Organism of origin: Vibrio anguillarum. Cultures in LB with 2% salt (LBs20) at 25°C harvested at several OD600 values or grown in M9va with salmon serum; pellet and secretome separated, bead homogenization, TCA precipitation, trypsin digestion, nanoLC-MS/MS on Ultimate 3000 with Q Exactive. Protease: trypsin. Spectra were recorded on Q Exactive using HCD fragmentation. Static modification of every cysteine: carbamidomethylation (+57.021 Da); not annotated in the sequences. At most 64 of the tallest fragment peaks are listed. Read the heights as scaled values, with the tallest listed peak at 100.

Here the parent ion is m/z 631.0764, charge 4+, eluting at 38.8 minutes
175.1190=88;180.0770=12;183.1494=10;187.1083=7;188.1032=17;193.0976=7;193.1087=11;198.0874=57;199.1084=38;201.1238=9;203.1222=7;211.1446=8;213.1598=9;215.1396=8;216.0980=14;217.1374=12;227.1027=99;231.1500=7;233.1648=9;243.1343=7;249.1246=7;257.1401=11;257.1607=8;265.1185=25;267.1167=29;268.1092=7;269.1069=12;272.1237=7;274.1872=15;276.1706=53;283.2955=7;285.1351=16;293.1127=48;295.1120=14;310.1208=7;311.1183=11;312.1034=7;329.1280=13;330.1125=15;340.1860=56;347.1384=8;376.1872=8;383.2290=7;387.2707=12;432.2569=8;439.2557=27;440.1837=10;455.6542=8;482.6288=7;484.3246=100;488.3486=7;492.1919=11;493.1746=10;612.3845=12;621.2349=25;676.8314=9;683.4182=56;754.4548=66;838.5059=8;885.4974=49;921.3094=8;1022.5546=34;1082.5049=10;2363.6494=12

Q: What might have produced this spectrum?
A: QSMYEFKPEIVFHMAAQPLVR
Probability correct: 99%

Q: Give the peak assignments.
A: y1 at 175.1190, int(PL-CO) at 183.1494, a2 at 188.1032, b2-H2O at 198.0874, int(PE-CO) at 199.1084, int(PL) at 211.1446, int(IV) at 213.1598, int(EI-CO) at 215.1396, b2 at 216.0980, int(PE) at 227.1027, int(EI) at 243.1343, int(FH-CO) at 257.1401, y2-NH3 at 257.1607, int(YE-CO) at 265.1185, int(MY-CO) at 267.1167, int(HM) at 269.1069, y2 at 274.1872, int(FK) at 276.1706, int(FH) at 285.1351, int(YE) at 293.1127, int(MY) at 295.1120, b3-H2O at 329.1280, b3-NH3 at 330.1125, int(PEI) at 340.1860, b3 at 347.1384, y3 at 387.2707, int(PEIV) at 439.2557, int(YEF) at 440.1837, y4 at 484.3246, b4-H2O at 492.1919, b4-NH3 at 493.1746, y5 at 612.3845, b5-H2O at 621.2349, b11^2 at 676.8314, y6 at 683.4182, y7 at 754.4548, y8 at 885.4974, y9 at 1022.5546